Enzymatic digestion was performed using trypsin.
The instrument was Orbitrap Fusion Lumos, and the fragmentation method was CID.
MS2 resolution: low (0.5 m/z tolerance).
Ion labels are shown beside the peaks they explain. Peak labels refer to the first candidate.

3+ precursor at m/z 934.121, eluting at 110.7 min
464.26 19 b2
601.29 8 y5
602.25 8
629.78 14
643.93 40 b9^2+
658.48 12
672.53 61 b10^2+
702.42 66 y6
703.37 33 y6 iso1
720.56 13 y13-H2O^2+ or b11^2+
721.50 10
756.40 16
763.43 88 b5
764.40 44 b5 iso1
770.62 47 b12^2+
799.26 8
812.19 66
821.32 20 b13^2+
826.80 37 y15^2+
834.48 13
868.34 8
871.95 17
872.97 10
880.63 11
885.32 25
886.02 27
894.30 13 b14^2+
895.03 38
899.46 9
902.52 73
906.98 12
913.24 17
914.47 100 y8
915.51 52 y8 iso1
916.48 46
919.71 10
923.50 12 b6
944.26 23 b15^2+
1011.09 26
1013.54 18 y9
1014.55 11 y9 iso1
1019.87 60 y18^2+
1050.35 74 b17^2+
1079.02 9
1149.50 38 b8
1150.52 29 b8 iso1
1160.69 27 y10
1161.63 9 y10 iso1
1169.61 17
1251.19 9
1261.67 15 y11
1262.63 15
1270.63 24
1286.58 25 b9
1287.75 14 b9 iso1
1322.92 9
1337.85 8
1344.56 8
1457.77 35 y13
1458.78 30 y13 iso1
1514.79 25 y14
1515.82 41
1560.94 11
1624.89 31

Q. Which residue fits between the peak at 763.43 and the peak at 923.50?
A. Difference 160.07, in line with cysteine (C) with carbamidomethylation (residue mass 160.03).

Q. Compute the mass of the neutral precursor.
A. Neutral mass: 2799.341 Da; formula: (m/z − 1.00728) × 3.

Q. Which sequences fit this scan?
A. {"[+229.1629]-AYPSDC[+57.0215]PEHGPVTFVPDTPIESR": "99%"}